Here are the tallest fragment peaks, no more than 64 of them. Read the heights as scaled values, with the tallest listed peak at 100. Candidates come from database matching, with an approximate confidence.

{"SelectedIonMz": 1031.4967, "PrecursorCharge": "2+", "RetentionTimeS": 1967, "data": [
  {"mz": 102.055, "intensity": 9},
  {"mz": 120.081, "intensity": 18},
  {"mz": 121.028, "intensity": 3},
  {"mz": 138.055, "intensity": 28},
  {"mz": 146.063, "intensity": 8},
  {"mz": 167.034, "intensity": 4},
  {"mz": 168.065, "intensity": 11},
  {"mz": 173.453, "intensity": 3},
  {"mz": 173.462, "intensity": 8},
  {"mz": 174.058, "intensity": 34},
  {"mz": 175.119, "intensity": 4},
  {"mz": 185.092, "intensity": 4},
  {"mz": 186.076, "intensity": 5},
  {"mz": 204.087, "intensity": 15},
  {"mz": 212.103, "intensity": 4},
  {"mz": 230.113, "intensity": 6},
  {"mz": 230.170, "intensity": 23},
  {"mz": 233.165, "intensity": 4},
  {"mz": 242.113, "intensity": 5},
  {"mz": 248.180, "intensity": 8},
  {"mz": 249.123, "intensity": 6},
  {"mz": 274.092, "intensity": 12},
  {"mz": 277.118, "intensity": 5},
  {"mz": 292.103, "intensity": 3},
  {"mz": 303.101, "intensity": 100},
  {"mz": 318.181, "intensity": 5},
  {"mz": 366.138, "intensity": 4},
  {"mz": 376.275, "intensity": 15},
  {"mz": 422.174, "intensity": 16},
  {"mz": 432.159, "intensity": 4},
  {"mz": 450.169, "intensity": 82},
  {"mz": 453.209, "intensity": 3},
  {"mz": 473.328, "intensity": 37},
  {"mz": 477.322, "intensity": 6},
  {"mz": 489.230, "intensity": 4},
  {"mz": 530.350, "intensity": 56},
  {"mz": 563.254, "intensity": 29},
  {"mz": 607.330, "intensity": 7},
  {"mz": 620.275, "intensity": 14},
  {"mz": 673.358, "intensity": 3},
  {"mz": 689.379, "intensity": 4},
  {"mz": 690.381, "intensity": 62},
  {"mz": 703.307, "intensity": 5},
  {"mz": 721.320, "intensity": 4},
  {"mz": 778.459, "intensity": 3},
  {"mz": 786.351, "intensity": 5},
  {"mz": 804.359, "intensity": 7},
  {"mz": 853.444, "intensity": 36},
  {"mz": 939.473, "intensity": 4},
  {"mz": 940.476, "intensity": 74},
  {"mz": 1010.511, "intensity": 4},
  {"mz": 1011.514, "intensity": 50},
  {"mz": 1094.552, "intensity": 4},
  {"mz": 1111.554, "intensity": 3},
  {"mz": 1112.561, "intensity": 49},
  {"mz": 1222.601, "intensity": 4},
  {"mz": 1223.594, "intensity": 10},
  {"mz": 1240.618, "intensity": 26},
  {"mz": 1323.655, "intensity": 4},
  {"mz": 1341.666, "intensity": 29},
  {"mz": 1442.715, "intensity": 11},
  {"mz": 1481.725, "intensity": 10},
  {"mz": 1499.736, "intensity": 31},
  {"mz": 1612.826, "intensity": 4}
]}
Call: (+42.01)-MEFLGTTQTASYC(+57.02)GPK(+229.16) - almost certain, 99%
PTMs: acetylation on the N-terminus, carbamidomethylation on C13 and a TMT 6/10/11-plex tag on K16
Chemical formula: C87[13C]4H141N20[15N]O29S2
Precursor error: +1.9 ppm
Cleavages seen: 15 of 15
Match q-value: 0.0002
Protein's organism: Homo sapiens
Order taken from the database: none
Fragment ions:
376.275,y1
473.328,y2
530.350,y3
690.381,y4
853.444,y5
940.476,y6
1011.514,y7
1112.561,y8
1240.618,y9
1341.666,y10
1442.715,y11
1499.736,y12
1612.826,y13
174.058,b1
303.101,b2
450.169,b3
563.254,b4
620.275,b5
721.320,b6
673.358,y4-NH3
1094.552,y8-H2O
1222.601,y9-H2O
1223.594,y9-NH3
1323.655,y10-H2O
1481.725,y12-H2O
432.159,b3-H2O
703.307,b6-H2O
804.359,b7-H2O
146.063,a1
422.174,a3
212.103,int. TQ-H2O
230.113,int. TQ
249.123,int. EF-CO
277.118,int. EF
318.181,int. FLG
102.055,immonium E
120.081,immonium F
230.170,cleaved tag

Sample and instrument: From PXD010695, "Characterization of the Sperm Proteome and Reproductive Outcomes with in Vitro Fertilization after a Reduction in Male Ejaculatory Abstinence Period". Species of origin: Homo sapiens. Conditions of this sample: material: sperm from semen; clinical group: normal. Enzymatic digestion was performed using trypsin. Acquired on Orbitrap Fusion with HCD.